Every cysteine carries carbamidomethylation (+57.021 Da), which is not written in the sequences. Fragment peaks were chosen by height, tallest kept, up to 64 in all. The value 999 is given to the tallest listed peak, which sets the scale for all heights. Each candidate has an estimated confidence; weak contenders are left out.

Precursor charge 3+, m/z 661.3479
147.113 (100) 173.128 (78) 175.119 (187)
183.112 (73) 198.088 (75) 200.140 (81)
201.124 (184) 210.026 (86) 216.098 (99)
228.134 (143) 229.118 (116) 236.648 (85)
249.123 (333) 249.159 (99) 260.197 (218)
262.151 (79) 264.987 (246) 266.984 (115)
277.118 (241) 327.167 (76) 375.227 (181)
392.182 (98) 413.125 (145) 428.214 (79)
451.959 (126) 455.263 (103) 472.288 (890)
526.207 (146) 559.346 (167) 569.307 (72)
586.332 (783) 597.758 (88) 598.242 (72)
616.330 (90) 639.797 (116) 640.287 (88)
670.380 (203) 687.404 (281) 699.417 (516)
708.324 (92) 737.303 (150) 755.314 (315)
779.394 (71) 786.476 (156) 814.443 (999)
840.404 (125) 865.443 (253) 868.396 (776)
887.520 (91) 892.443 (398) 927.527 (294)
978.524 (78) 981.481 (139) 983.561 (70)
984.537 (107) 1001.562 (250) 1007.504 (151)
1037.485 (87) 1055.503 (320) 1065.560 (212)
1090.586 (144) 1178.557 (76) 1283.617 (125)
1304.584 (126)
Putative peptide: CDHIATGLINTVQALDLK [99%]
PTMs: only the fixed ones | Molecular formula: C85H144N24O28S | Calculated monoisotopic mass: 1981.0303 Da | Precursor mass error: -4.2 ppm | Backbone bonds with an ion: 12 of 17 | Observed mass: 1981.022 Da
Assignments: b8 (868.396), b7 (755.314), y6 (687.404), y9 (1001.562), y2 (260.197), y6-NH3 (670.380), y3 (375.227), y5 (559.346), y7 (786.476), b7-H2O (737.303), b4 (526.207), b3 (413.125), b9 (981.481), a8 (840.404), y9-NH3 (984.537), y1 (147.113), y8 (887.520), QALD internal (428.214), b11-H2O (1178.557), y9-H2O (983.561)

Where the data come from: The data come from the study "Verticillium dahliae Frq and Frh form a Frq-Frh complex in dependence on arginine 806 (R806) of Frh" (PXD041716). The biological source of the sample is Verticillium dahliae JR2. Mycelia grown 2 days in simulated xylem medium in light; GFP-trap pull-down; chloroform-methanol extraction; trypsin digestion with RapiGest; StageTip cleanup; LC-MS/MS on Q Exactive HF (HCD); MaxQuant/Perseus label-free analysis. Proteins were subjected to digestion with trypsin. The mass spectrometer used for acquisition was Q Exactive HF. Peaks come from MaxQuant's processed lists, in which most multiply charged fragments are given as 1+.